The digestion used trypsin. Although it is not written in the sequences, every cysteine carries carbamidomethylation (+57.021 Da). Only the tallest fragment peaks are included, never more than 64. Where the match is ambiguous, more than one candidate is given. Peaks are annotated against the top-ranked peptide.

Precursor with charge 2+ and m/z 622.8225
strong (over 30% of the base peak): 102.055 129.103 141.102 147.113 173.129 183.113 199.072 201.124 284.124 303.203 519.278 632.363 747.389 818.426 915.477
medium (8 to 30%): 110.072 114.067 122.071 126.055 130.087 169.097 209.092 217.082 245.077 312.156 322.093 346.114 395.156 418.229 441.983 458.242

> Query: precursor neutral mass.
With 1.00728 as the proton mass, (m/z − 1.00728) × 2 = 1243.630 Da.

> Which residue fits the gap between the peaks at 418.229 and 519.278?
Observed 101.049, residue mass 101.048, matched to threonine (T).

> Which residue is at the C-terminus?
K = lysine.

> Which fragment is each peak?
102.06: Imm-E
129.10: y1-H2O
130.09: y1-NH3
141.10: int PA-CO
147.11: y1
169.10: int PA
173.13: a2
183.11: b2-H2O
199.07: int SE-H2O
201.12: b2
217.08: int SE
284.12: int PAD
303.20: y3
312.16: b3-H2O
418.23: y4
458.24: y9 2+
519.28: y5
632.36: y6
747.39: y7
818.43: y8
915.48: y9

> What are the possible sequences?
LSEPADITDGVK 0.99

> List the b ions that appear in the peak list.
b2.

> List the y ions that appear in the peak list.
y1, y3, y4, y5, y6, y7, y8 and y9.